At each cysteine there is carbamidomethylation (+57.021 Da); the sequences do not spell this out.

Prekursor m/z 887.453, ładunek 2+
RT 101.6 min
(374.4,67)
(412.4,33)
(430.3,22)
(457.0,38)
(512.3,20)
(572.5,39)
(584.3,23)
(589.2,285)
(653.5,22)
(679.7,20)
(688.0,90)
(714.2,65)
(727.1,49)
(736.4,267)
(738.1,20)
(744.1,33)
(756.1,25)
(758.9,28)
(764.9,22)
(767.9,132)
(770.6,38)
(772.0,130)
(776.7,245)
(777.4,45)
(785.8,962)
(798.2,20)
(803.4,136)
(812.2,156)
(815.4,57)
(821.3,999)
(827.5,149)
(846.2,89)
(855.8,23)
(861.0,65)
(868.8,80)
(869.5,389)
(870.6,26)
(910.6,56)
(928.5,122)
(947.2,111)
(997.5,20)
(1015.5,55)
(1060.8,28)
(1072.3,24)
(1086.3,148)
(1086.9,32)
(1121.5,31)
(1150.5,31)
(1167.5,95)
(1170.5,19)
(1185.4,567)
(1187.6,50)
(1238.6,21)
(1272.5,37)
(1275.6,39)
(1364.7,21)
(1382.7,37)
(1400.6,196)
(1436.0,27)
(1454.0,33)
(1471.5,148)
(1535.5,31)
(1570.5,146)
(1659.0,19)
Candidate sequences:
1. ISGGPSSQITSAVSQAVAN (0.99)
PTMs: none
Calculated mass: 1772.8905 Da
Bond coverage: 11 of 18
Taxon: Trichonephila clavipes
Annotation:
mz,ion
589.2,y6
688.0,y7
846.2,y9
947.2,y10
1275.6,y13
714.2,b8
827.5,b9
928.5,b10
1015.5,b11
1086.3,b12
1185.4,b13
1272.5,b14
1400.6,b15
1471.5,b16
1570.5,b17
1170.5,y12-H2O
1167.5,b13-H2O
1382.7,b15-H2O

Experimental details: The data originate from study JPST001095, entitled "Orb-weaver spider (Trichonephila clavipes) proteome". Derived from Trichonephila clavipes. Sample conditions: material: dragline silk. The digestion used trypsin. What were the spectra measured on? LTQ Orbitrap. Fragment masses are of low resolution, good to about 0.5 m/z.